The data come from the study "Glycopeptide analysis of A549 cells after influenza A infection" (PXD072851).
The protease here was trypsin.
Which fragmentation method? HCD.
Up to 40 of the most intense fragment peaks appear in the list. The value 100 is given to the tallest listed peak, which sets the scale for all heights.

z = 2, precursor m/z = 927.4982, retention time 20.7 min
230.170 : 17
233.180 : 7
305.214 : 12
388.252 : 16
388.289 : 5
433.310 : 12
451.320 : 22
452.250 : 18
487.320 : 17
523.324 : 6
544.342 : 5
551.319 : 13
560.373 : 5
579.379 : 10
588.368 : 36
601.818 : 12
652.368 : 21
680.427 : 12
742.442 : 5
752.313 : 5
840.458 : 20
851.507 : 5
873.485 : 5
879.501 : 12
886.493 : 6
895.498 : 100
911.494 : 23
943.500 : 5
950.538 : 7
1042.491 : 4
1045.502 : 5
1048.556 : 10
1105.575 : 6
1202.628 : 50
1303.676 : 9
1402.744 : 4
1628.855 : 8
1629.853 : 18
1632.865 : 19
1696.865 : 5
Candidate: [+304.2071]-M[+15.9949]VTPGHAC[+57.0215]TQK[+304.2071]
Confidence in the match: 0.99
Other candidates: n/a
Elemental formula: C66[13C]14H134N18[15N]4O23S2; Monoisotopic mass: 1852.9785 Da; Error: +1.8 ppm; Intensity explained: 77%; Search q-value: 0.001; From protein: Fructose-bisphosphate aldolase A (ALDOA, P04075); Position in protein: 233-243; Taxon: Homo sapiens; Residues the ladder does not order: none
Fragment annotation: 305.214 is whole tag; 433.310 is y1-H2O; 451.320 is y1; 452.250 is b1; 487.320 is b2-CH4SO; 523.324 is a2; 551.319 is b2; 579.379 is y2; 588.368 is b3-CH4SO; 601.818 is y8^2; 652.368 is b3; 680.427 is y3; 742.442 is b5-CH4SO; 840.458 is y4; 879.501 is b6-CH4SO; 895.498 is precursor-CH4SO^2; 911.494 is y5; 943.500 is b6; 950.538 is b7-CH4SO; 1048.556 is y6; 1105.575 is y7; 1202.628 is y8; 1303.676 is y9; 1402.744 is y10